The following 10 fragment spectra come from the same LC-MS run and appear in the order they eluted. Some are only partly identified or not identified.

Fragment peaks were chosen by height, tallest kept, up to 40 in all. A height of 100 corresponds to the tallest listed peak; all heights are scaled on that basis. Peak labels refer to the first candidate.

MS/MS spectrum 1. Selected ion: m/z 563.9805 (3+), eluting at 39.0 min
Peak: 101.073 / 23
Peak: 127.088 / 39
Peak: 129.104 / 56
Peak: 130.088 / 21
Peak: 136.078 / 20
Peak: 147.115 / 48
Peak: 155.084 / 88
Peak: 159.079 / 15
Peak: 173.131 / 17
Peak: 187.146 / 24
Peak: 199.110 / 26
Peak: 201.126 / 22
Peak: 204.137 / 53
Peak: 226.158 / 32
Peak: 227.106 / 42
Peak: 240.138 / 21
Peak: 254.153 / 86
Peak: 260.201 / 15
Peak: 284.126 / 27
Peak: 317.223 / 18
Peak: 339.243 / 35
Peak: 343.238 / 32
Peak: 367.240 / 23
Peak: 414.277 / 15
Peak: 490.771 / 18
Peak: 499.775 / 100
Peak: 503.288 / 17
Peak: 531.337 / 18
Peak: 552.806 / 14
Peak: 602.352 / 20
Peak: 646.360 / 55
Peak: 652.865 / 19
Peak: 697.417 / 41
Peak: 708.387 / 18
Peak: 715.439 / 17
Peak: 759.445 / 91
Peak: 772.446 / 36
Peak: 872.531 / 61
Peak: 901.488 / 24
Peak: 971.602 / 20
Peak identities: 147.115 y1, 260.201 y2, 552.806 y10²⁺, 652.865 y12²⁺, 159.079 b2, 129.104 y1-H2O, 130.088 y1-NH3, 708.387 y13-NH3²⁺, 240.138 b3-H2O, 101.073 Q immonium
Suggested sequence: GTVQTVANLSDKSELK
Conf.: 90%
PTMs: none
Mass error: +14.9 ppm
Bond coverage: 5 of 15

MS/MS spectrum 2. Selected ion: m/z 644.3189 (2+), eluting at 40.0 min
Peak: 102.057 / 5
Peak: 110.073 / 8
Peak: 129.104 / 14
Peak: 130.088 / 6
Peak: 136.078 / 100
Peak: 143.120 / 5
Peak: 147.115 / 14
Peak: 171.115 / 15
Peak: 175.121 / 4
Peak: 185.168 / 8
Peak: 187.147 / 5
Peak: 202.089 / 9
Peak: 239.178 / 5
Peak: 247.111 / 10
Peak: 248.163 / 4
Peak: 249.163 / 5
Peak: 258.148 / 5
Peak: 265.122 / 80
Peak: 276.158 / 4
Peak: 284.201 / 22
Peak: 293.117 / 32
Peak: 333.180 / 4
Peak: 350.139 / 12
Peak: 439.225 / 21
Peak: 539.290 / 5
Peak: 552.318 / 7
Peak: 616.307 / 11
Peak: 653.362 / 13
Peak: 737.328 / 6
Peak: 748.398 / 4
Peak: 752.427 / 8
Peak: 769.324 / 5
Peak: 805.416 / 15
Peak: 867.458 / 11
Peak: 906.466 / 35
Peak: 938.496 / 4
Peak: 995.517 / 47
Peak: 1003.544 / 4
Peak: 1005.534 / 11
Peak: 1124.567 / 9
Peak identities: 147.115 y1, 276.158 y2, 439.225 y3, 653.362 y5, 752.427 y6, 867.458 y7, 938.496 y8, 995.517 y9, 1124.567 y10, 293.117 b2, 350.139 b3, 129.104 y1-H2O, 130.088 y1-NH3, 258.148 y2-H2O, 265.122 a2, 102.057 E immonium, 136.078 Y immonium
Suggested sequence: YEGADVTIYEK
Conf.: 99%
PTMs: none
Mass error: +15.7 ppm
Bond coverage: 9 of 10
Probable co-eluting peptide: VALVTGGTSGIGEK (2+, m/z 644.87): 171.115 b2, 284.201 b3, 333.180 y3, 748.398 y8, 805.416 y9, 906.466 y10, 1005.534 y11

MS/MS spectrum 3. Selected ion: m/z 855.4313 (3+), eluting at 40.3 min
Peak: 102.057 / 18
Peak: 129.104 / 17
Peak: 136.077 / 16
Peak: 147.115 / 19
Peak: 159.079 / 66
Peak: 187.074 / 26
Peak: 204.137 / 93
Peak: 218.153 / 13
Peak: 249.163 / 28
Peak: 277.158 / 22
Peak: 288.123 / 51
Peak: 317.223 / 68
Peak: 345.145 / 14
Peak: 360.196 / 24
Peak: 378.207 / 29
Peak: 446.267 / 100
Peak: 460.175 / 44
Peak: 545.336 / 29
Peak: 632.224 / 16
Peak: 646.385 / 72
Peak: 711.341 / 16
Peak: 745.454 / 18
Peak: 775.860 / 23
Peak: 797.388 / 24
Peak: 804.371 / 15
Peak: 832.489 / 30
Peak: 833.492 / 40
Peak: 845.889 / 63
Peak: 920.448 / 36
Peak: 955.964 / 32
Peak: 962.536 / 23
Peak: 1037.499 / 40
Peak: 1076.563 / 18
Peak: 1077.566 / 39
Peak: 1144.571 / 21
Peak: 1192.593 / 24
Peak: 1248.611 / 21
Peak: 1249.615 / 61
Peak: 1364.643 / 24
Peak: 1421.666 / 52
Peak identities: 147.115 y1, 218.153 y2, 797.388 y7, 920.448 y17²⁺, 955.964 y18²⁺, 1037.499 y19²⁺, 1144.571 y21²⁺, 277.158 b2, 378.207 b3, 129.104 y1-H2O, 360.196 b3-H2O, 249.163 a2, 102.057 E immonium, 136.077 Y immonium
Suggested sequence: LYTIYAGPDHIEGTVHPTHEDAK
Conf.: 90%
PTMs: none
Mass error: +14.7 ppm
Bond coverage: 8 of 22
Probable co-eluting peptide: TGEGDGDDESVTVELGK (2+, m/z 854.39): 159.079 b2, 204.137 y2, 288.123 b3, 317.223 y3, 345.145 b4, 446.267 y4, 460.175 b5, 545.336 y5, 632.224 b7, 646.385 y6, 745.454 y7, 832.489 y8, 1076.563 y10, 1248.611 y12

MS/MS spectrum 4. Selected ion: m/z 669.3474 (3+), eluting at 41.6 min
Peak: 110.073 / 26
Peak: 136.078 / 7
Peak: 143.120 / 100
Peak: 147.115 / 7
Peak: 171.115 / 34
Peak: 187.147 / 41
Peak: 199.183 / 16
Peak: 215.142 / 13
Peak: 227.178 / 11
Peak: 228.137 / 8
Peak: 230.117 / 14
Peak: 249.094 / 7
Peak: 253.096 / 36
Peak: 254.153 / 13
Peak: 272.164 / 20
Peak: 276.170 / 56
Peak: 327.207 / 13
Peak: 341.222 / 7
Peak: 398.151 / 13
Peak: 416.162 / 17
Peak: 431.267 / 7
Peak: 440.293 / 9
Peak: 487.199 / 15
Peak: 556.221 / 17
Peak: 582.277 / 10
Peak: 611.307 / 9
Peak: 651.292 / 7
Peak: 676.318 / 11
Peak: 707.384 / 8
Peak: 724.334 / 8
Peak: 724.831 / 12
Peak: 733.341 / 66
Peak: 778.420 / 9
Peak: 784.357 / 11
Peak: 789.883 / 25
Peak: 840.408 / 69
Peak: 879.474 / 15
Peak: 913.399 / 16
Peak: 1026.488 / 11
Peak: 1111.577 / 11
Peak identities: 147.115 y1, 431.267 y4, 707.384 y6, 778.420 y7, 879.474 y16²⁺, 249.094 b2
Suggested sequence: M[Oxidation]TTLRPPTNAEAFEGQVK
Conf.: 90%
PTMs: oxidation on M1
Mass error: +13.2 ppm
Bond coverage: 5 of 17

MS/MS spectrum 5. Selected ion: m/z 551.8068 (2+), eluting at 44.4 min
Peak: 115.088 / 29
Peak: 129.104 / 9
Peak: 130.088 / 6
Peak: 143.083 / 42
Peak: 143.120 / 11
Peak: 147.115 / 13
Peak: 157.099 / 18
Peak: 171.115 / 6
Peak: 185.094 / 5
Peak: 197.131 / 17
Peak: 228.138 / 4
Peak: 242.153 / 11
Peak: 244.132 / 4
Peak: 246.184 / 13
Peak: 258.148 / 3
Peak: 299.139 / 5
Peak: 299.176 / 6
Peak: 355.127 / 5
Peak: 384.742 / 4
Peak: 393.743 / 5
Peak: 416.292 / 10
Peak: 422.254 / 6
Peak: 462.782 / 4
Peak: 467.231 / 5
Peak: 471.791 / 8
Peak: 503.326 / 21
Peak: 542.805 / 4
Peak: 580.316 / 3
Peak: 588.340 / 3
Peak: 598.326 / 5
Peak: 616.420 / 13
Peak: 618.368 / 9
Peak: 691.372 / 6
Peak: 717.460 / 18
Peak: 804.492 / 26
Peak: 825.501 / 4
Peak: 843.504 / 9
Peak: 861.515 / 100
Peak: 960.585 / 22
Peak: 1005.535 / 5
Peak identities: 147.115 y1, 618.368 y6, 130.088 y1-NH3, 355.127 b3-NH3, 467.231 b4-H2O
Suggested sequence: QQDLPFGVAK
Conf.: 60%

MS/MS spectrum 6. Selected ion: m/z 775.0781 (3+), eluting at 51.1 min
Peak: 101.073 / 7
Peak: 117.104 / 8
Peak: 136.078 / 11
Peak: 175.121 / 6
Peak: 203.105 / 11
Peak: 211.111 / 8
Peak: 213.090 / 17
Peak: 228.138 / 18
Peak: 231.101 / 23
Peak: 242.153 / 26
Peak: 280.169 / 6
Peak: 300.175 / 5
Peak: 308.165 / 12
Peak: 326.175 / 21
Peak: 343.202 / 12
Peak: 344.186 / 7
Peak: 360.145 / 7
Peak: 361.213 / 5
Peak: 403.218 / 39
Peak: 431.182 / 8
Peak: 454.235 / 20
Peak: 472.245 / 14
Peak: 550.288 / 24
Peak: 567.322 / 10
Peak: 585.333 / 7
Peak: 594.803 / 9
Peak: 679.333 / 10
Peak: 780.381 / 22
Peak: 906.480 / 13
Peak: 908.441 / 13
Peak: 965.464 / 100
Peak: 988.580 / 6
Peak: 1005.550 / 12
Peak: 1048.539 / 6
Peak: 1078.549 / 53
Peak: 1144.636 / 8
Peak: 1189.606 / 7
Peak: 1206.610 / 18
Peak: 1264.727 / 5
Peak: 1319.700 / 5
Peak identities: 988.580 y9, 1264.727 y11, 1048.539 y20²⁺, 228.138 b2, 211.111 b2-NH3, 136.078 Y immonium
Suggested sequence: VQESSGNANTAYLESELAALKK
Conf.: 60%

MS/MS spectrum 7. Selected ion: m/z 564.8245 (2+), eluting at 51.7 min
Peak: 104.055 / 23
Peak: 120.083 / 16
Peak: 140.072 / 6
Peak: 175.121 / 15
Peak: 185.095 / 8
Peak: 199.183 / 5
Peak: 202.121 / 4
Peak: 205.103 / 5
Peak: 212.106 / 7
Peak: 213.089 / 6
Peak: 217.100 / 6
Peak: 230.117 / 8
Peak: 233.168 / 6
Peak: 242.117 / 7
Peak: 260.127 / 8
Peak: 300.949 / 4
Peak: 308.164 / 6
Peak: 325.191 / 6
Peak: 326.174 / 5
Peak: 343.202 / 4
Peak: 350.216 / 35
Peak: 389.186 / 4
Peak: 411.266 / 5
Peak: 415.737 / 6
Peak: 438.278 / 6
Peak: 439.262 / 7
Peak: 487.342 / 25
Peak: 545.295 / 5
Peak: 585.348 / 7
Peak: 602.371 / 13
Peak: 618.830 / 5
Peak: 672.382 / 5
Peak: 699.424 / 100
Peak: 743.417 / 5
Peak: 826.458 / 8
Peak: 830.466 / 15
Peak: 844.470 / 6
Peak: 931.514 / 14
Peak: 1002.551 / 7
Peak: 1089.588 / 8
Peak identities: no ion series assigned
Suggested sequence: VDLADAVLNAK
Conf.: 60%

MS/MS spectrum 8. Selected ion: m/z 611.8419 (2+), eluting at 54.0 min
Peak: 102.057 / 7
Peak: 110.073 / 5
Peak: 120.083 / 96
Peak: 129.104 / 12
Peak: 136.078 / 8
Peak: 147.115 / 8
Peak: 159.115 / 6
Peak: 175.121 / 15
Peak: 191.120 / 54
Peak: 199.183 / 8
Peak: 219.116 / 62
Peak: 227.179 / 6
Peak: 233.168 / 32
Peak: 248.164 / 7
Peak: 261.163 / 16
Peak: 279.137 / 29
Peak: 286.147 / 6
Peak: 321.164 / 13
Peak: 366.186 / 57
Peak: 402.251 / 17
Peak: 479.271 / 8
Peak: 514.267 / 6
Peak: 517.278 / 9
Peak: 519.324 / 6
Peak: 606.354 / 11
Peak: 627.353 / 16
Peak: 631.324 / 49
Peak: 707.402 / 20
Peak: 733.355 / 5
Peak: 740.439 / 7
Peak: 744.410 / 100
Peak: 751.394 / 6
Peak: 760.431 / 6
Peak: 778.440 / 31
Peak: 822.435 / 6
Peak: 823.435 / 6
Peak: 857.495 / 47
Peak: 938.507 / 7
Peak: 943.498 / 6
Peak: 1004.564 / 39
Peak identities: 175.121 y1, 402.251 y3, 517.278 y4, 631.324 y5, 744.410 y6, 857.495 y7, 1004.564 y8, 219.116 b2, 366.186 b3, 479.271 b4, 191.120 a2, 199.183 int(II-CO), 227.179 int(II), 233.168 int(FI-CO), 261.163 int(FI), 120.083 F immonium
Suggested sequence: AFFIINDVQR
Conf.: 99%
PTMs: none
Mass error: +15.2 ppm
Bond coverage: 7 of 9
Probable co-eluting peptide: ANKAELIESVATSTGLTK (3+, m/z 611.68): 147.115 y1, 248.164 y2, 514.267 b5, 519.324 y5, 606.354 y6, 627.353 b6, 707.402 y7, 740.439 b7, 778.440 y8

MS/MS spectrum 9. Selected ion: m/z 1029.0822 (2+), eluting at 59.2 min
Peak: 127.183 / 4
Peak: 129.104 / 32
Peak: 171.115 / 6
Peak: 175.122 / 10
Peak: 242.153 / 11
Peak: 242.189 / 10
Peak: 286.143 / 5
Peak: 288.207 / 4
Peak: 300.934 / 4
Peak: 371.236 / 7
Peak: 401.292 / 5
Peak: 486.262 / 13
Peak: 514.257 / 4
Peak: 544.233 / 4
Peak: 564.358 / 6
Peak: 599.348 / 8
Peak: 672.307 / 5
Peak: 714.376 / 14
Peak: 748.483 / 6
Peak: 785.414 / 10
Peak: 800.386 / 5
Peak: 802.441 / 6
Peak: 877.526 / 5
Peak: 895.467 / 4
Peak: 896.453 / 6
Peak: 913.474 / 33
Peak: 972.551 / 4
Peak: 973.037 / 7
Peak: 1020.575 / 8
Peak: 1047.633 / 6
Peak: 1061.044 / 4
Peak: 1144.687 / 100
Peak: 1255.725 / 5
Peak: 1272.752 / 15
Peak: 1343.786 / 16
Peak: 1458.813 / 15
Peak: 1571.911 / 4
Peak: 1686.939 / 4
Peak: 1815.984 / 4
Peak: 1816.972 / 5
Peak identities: 175.122 y1, 288.207 y2, 401.292 y3, 564.358 y4, 748.483 y6, 877.526 y7, 1047.633 y9, 1144.687 y10, 1272.752 y11, 1343.786 y12, 1458.813 y13, 1571.911 y14, 1686.939 y15, 1815.984 y16, 242.189 b2, 371.236 b3, 486.262 b4, 599.348 b5, 714.376 b6, 785.414 b7, 913.474 b8, 1255.725 y11-NH3, 895.467 b8-H2O, 896.453 b8-NH3, 1020.575 prec-NH3²⁺, 171.115 int(GL), 1816.972 y16 isotope
Suggested sequence: IKEDLDAQPGLEALYLLR
Conf.: 99%
PTMs: none
Mass error: +14.3 ppm
Bond coverage: 14 of 17

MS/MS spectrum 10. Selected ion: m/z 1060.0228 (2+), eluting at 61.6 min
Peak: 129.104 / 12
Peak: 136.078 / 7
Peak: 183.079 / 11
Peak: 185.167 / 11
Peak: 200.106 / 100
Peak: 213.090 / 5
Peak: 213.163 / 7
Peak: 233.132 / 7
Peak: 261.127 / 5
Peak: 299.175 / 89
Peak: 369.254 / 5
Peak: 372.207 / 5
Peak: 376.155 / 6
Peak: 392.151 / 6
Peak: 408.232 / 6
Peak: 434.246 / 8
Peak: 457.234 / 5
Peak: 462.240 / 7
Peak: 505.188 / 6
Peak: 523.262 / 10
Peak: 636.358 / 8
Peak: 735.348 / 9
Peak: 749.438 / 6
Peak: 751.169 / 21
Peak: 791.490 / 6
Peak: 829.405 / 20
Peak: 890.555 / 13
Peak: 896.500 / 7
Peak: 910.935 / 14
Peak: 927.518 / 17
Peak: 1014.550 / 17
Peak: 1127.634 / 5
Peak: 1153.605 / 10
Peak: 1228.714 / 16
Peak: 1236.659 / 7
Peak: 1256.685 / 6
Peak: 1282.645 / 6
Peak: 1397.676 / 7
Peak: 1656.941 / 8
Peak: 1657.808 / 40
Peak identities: 408.232 y3, 523.262 y4, 896.500 y7, 1153.605 y10, 1282.645 y11, 1397.676 y12, 1657.808 y14, 829.405 y14²⁺, 910.935 y15²⁺, 200.106 b2, 299.175 b3, 462.240 b4, 129.104 y1-H2O, 183.079 b2-NH3, 434.246 a4, 233.132 int(YP-CO), 261.127 int(YP), 376.155 int(PYD), 136.078 Y immonium
Suggested sequence: AQVYPYDEGAEFIIDNFK
Conf.: 90%
PTMs: none
Mass error: +17.2 ppm
Bond coverage: 9 of 17
Probable co-eluting peptide: LGVVVVSHVPAIAEGVVTLMK (2+, m/z 1059.64): 369.254 b4, 791.490 b8, 890.555 b9, 1228.714 y12

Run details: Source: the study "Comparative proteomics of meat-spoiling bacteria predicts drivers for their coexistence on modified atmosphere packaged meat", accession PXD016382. Conditions of this sample: material: bacterial cells; medium: meat simulation medium; time: exponential growth phase. The proteins had been digested by trypsin. MS instrument: Q Exactive HF-X | fragmentation: HCD.